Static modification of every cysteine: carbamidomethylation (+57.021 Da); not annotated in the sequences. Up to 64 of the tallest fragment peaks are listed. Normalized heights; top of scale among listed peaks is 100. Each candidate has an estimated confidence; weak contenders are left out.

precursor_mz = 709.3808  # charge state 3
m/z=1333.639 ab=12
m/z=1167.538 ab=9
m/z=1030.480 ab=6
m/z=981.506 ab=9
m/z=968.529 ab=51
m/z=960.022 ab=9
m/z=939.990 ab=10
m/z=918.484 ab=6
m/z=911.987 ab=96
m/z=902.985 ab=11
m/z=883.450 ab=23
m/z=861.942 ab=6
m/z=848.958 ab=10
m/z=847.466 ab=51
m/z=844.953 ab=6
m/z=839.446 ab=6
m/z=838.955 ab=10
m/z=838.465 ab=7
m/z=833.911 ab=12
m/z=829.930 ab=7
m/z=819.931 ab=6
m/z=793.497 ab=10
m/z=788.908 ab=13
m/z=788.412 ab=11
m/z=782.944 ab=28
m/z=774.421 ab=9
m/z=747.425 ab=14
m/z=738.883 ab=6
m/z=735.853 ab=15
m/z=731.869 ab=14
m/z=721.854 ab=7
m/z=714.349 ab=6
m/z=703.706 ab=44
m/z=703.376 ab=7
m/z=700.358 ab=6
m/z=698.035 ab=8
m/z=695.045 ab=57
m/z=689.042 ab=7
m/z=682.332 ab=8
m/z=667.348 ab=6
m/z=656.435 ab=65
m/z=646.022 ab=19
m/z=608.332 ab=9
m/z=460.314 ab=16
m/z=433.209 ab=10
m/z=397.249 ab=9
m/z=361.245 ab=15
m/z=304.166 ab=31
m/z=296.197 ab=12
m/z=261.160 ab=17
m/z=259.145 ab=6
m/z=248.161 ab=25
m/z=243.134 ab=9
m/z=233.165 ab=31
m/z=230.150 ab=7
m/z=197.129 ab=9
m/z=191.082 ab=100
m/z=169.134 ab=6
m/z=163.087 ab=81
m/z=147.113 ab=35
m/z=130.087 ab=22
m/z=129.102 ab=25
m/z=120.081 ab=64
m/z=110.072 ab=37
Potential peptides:
- (carb)-FLEEATRVSQEHPVVLTK, almost certain
PTMs: carbamylation on the N-terminus | Molecular formula: C94H152N26O30 | Theoretical neutral mass: 2125.1168 Da | Precursor mass error: +1.8 ppm | Backbone bonds with an ion: 11 of 17 | Protein match: Carbamoyl-phosphate synthase [ammonia], mitochondrial (CPS1, P31327) | Residues whose order the peaks leave open: T6-E11, P13-V14
Identified fragments:
y_1 147.113
y_2 248.161
y_3 361.245
y_4 460.314
y_6 656.435
y_7 793.497
y_7^2+ 397.249
y_13^2+ 747.425
y_14^2+ 782.944
y_15^2+ 847.466
y_16^2+ 911.987
y_16^3+ 608.332
y_17^2+ 968.529
y_17^3+ 646.022
b_1 191.082
b_2 304.166
b_3 433.209
b_11 1333.639
b_12^2+ 735.853
b_14^2+ 833.911
b_15^2+ 883.450
b_16^2+ 939.990
y_1-H2O 129.102
y_1-NH3 130.087
y_2-H2O 230.150
y_15-H2O^2+ 838.465
y_15-NH3^2+ 838.955
y_16-H2O^2+ 902.985
y_17-NH3^2+ 960.022
b_17-H2O^2+ 981.506
a_1 163.087
precursor-H2O^3+ 703.376
precursor-NH3^3+ 703.706
internal PV-CO 169.134
internal PV 197.129
internal LE 243.134
internal PVV 296.197
immonium H 110.072
immonium F 120.081

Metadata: Sampled organism(s): Homo sapiens. Recorded for this sample: method: Q Exactive, LC-MS/MS. enzyme=trypsin. Acquired with HCD fragmentation.